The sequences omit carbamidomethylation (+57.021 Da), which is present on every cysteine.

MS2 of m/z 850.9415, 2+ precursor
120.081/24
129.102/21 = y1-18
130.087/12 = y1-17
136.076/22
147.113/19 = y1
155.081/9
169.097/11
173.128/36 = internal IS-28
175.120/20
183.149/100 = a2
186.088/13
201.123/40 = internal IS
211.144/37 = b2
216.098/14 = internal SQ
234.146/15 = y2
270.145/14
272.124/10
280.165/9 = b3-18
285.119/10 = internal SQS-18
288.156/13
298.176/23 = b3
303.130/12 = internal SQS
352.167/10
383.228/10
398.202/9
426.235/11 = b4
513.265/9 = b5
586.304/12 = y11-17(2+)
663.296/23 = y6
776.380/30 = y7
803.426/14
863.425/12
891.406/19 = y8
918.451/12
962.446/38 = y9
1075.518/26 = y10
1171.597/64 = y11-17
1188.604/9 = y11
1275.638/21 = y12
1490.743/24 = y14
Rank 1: PISQSLLADLGNEESK
Est. probability: 99%
Close rivals: none found
Modified residues: none | Theoretical neutral mass: 1699.8628 Da | Error: +3.3 ppm | Cleavages seen: 11 of 15 | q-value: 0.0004 | Taxon: Caenorhabditis elegans | Residues the ladder does not order: P1-I2, G11-E14

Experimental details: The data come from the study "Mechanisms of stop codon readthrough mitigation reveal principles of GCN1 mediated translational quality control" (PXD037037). Organisms in this study: Caenorhabditis elegans and Homo sapiens. Proteins were cut into peptides with trypsin. Acquired on Q Exactive HF with HCD.